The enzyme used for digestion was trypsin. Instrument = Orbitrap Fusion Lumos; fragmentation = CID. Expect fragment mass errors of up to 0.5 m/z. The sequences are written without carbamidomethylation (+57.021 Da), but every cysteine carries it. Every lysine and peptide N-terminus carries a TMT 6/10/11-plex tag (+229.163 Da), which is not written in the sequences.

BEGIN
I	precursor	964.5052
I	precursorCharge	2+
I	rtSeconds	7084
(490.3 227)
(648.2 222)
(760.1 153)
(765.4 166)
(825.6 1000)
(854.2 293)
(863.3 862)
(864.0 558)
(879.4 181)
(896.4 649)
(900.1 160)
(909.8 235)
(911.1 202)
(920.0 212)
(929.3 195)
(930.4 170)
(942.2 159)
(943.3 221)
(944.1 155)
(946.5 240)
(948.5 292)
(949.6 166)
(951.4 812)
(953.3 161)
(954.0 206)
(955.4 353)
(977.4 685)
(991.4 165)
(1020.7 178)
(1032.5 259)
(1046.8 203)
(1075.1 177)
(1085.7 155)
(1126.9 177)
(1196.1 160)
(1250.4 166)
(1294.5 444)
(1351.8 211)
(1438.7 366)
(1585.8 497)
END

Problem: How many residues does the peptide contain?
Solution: Its length is 16 residues.

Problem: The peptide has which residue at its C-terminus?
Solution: The residue is arginine (R).

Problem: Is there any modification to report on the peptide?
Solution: No.

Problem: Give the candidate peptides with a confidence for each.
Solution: LFSTSADLSELSAMAR
Reliability: almost certain
Alternative assignments: -

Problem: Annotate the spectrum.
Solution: b2 (490.3), y6 (648.2), b5 (765.4), y8 (864.0), b7 (951.4), precursor-H2O^2 (955.4), y9 (977.4), y12 (1250.4), y13 (1351.8), y14 (1438.7), y15 (1585.8)

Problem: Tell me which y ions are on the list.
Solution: y6, y8, y9, y12, y13, y14 and y15.

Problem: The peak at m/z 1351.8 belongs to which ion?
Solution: Assignment for m/z 1351.8: y13, i.e. the last 13 residues (TSADLSELSAMAR), charge 1+.

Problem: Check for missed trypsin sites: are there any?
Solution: Missed sites: 0.

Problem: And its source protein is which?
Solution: Protein Z-dependent protease inhibitor (Serpina10, Q8R121), residues 364 to 379.